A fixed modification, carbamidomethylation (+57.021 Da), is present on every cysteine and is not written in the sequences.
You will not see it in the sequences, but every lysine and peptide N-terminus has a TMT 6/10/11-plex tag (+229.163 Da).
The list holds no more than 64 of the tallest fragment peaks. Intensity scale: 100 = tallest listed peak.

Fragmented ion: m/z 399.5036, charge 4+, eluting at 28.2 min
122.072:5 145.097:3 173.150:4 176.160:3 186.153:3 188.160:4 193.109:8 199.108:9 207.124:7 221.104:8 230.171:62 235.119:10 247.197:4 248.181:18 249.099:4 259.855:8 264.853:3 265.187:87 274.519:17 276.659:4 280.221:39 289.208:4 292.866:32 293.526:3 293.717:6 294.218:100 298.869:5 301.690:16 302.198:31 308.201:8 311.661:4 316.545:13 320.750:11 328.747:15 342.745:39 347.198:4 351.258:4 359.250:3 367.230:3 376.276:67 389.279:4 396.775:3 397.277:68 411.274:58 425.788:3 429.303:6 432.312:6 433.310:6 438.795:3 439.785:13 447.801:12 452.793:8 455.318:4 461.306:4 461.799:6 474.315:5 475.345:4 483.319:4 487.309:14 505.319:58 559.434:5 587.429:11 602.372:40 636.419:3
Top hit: KPHTAPEK
Confidence: very high
Modifications: only the fixed ones
Formula: C64[13C]12H126N15[15N]3O18
Calculated mass: 1593.9811 Da
Precursor error: +2.6 ppm
Matched intensity: 52%
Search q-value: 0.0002
Protein's organism: Mus musculus
Precursor neutral mass: 1593.985 Da
Residues the ladder does not order: none
Annotated peaks:
294.218  b1(2+)
376.276  y1
230.171  tag ion
505.319  y2
411.274  b3(2+)
602.372  y3
342.745  b2(2+)
274.519  b3(3+)
301.690  y3(2+)
487.309  y2-H2O
587.429  b1
235.119  internal PH
452.793  b4-H2O(2+)
308.201  b4(3+)
207.124  internal PH-CO
461.799  b4(2+)
559.434  a1
359.250  y1-NH3

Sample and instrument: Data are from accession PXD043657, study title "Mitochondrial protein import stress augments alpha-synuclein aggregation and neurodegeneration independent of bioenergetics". Species: Mus musculus. Conditions of this sample: material: spinal cord, Triton X-100 insoluble fraction; extract: 0.5% Triton X-100 insoluble fraction. The protease used was trypsin. Instrument for these spectra: Orbitrap Fusion Lumos.